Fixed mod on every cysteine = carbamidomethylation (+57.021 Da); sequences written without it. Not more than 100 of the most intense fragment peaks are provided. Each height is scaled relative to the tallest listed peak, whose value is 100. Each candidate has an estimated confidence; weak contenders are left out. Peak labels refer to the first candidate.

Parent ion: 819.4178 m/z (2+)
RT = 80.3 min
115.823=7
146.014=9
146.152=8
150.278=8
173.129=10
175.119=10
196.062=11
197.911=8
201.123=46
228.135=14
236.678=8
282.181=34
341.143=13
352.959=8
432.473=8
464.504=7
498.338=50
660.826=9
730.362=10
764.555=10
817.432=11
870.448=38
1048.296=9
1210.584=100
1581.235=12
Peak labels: 173.13 [a2] | 175.12 [y1] | 201.12 [b2] | 228.14 [internal-VQ] | 282.18 [b3-H2O] | 341.14 [internal-PEN] | 498.34 [y4] | 660.83 [y11-H2O++] | 870.45 [y7] | 1210.58 [y10]
Ranked matches:
#1 VTVQPENPCDPLLR	good, 90%
PTMs: only the fixed ones
Formula: C70H116N20O23S
Theoretical neutral mass: 1636.8243 Da
Precursor mass error: -2.0 ppm
Backbone bonds with an ion: 5 of 13
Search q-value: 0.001
Source protein: Growth/differentiation factor 3 (Gdf3, Q3ZB19)
Location: 215-228
Species: Mus musculus
Neutral mass: 1636.821 Da
Residues the ladder does not order: V1-T2, V3-Q4, P5-N7, P8-D10, P11-L13

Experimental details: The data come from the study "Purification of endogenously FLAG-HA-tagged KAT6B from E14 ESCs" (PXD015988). The sample is from Mus musculus. Digest: trypsin. Tandem mass spectra were obtained on Orbitrap Fusion Lumos by means of HCD fragmentation.